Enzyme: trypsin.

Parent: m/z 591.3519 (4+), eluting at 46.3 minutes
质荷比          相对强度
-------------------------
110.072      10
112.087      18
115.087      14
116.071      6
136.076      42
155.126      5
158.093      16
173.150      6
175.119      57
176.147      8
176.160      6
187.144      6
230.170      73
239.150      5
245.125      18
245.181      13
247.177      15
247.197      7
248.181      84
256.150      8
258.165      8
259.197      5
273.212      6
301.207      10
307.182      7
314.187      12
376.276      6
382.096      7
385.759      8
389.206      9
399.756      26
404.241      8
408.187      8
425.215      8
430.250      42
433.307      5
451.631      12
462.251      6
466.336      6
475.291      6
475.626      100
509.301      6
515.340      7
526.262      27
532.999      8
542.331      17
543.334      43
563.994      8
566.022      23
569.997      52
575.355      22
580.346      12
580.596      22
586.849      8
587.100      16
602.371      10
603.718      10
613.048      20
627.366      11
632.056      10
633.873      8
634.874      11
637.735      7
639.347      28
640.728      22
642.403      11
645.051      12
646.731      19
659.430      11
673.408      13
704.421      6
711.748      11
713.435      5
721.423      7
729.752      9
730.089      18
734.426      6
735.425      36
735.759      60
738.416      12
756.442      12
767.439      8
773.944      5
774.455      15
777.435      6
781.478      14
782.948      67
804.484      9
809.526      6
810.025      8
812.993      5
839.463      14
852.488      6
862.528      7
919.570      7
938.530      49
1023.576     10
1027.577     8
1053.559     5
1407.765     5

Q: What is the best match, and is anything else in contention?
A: [TMT6plex]-AEIVRPGK[TMT6plex]DVTVLTYSR (prob. 0.99)

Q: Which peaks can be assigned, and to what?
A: 475.626 [b9+++]; 230.170 [whole tag]; 782.948 [y12++]; 175.119 [y1+]; 938.530 [y8+]; 543.334 [b3+]; 136.076 [imm. Y]; 430.250 [b2+]; 639.347 [y5+]; 526.262 [y4+]; 399.756 [b5++]; 575.355 [b12+++]; 613.048 [b13+++]; 646.731 [b14+++]; 112.087 [imm. R-NH3]; 245.125 [y2-NH3+]; 542.331 [b11+++]; 587.100 [p-NH3++++]; 158.093 [y1-NH3+]; 839.463 [y7+]; 781.478 [b5-NH3+]; 673.408 [int K[TMT6plex]DVT]; 738.416 [y6+]; 645.051 [y15+++]; 627.366 [int PGK[TMT6plex]D]; 642.403 [b4+]; 301.207 [b1+]; 804.484 [b11-NH3++]; 425.215 [y3+]; 408.187 [y3-NH3+]; 586.849 [p-H2O++++]; 862.528 [b12++]; 515.340 [a3+]; 734.426 [y11++]; 273.212 [a1+]; 704.421 [b9-NH3++]; 852.488 [y13-NH3++]; 812.993 [b11++]; 1053.559 [y9+]; 773.944 [y12-H2O++]

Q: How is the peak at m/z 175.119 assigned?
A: Assignment for m/z 175.119: y1+, i.e. the last residue (R), charge 1+.